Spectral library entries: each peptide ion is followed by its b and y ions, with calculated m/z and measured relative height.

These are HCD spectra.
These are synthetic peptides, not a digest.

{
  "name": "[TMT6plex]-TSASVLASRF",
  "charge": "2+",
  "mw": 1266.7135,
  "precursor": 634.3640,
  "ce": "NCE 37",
  "mz": [166.086, 322.187, 331.218, 409.219, 418.250, 480.257, 489.287, 551.825, 576.319, 593.341, 675.387, 692.409, 779.441, 788.472, 850.478, 859.509, 937.510, 946.541],
  "i": [5, 5, 20, 5, 14, 7, 14, 44, 58, 9, 100, 7, 13, 53, 13, 28, 35, 12],
  "ion": ["y1", "y2", "b1", "y3", "b2", "y4", "b3", "b9 2+", "b4", "y5", "b5", "y6", "y7", "b6", "y8", "b7", "y9", "b8"]
}

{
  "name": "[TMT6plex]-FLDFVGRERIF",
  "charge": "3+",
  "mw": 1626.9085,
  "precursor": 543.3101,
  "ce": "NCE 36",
  "mz": [166.086, 279.170, 377.239, 435.271, 438.756, 490.323, 512.290, 532.808, 564.314, 597.329, 605.350, 626.346, 752.418],
  "i": [14, 3, 7, 5, 24, 7, 100, 4, 4, 6, 93, 6, 26],
  "ion": ["y1", "y2", "b1", "y3", "y7 2+", "b2", "y8 2+", "b7 2+", "y4", "b8 2+", "b3", "y10 2+", "b4"]
}

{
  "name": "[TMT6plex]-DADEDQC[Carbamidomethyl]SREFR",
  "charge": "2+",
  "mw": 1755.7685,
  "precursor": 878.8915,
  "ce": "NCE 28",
  "mz": [175.119, 322.187, 345.197, 416.234, 451.230, 491.730, 531.261, 613.765, 660.304, 706.797, 775.331, 791.836, 903.389, 982.452, 1063.420, 1097.479, 1226.522, 1306.553, 1412.586, 1435.596, 1582.664],
  "i": [15, 37, 19, 4, 7, 15, 44, 33, 11, 100, 67, 15, 7, 37, 4, 7, 15, 4, 4, 11, 7],
  "ion": ["y1", "y2", "b1", "b2", "y3", "y7 2+", "b3", "y9 2+", "b4", "y11 2+", "b5", "b11 2+", "b6", "y7", "b7", "y8", "y9", "b9", "y11", "b10", "b11"]
}

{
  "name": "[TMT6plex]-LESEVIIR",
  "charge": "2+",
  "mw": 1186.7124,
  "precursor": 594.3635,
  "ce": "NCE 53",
  "mz": [175.119, 288.203, 343.254, 401.287, 472.297, 500.355, 559.329, 629.398, 688.371, 716.430, 787.440, 845.473],
  "i": [100, 14, 36, 7, 53, 12, 51, 2, 87, 6, 8, 2],
  "ion": ["y1", "y2", "b1", "y3", "b2", "y4", "b3", "y5", "b4", "y6", "b5", "y7"]
}

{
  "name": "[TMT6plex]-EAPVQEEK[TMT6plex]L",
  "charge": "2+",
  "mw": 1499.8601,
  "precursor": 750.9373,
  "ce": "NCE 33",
  "mz": [430.250, 489.360, 527.303, 536.316, 618.402, 626.371, 685.390, 747.445, 754.430, 875.504, 883.472, 974.572, 1012.515, 1071.625],
  "i": [100, 21, 4, 3, 15, 12, 27, 14, 8, 11, 9, 2, 7, 47],
  "ion": ["b2", "y2", "b3", "y7 2+", "y3", "b4", "b8 2+", "y4", "b5", "y5", "b6", "y6", "b7", "y7"]
}